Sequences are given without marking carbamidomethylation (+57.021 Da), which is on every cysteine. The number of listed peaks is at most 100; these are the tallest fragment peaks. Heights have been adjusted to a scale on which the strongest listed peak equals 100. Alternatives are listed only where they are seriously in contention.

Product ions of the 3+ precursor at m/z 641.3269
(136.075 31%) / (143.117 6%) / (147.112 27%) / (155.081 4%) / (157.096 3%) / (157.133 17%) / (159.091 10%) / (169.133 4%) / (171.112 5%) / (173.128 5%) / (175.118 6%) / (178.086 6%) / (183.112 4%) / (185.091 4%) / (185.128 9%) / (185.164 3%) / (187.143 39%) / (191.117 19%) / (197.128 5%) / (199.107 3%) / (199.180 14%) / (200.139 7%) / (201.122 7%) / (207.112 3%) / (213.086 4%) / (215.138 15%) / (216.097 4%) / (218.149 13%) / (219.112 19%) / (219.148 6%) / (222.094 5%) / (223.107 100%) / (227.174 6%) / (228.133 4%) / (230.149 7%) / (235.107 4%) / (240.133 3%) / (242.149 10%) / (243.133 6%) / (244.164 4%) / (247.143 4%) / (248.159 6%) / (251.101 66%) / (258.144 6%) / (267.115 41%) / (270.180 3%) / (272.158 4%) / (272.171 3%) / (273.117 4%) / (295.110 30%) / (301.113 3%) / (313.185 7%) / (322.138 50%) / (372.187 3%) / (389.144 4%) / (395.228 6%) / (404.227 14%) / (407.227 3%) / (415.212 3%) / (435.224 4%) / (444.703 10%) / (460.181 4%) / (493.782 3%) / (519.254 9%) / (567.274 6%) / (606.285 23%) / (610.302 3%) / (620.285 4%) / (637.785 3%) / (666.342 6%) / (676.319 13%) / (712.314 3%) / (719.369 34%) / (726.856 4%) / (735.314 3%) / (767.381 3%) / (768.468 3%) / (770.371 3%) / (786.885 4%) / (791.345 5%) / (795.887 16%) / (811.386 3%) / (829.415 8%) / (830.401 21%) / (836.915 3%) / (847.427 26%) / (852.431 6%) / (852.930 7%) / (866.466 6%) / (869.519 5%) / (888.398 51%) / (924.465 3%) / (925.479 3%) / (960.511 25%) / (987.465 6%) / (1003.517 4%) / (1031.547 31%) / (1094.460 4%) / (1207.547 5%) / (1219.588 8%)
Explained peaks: 147.112 y1, 191.117 a2, 219.112 b2, 795.887 y15++, 1219.588 y11, 852.930 y16++ isotope, 230.149 y2-H2O, 866.466 y8, 666.342 y6, 567.274 y5, 248.159 y2, 395.228 y3, 852.431 y16++, 786.885 y15-H2O++, 1003.517 y9, 767.381 y14++, 610.302 y11++
Candidate: FAIGSQVSEHSIVGDFTK, probability 90%
Mods: none | Molecular formula: C86H132N22O28 | Matched intensity: 14% | Bonds covered: 11 of 17 | Protein match: DNA replication licensing factor MCM5 (MCM5, A0A671YLI5) | Protein's organism: Sparus aurata | Measured neutral mass: 1920.959 Da | Residues the ladder does not order: F1-A2, S5-V7, S8-E9, S11-I12, G14-D15

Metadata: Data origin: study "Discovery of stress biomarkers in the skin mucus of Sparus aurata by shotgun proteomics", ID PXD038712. Species sampled: Sparus aurata. Recorded for this sample: material: skin mucus; treatment: hypoxia. Protease for the digest: trypsin. Data were collected on Q Exactive.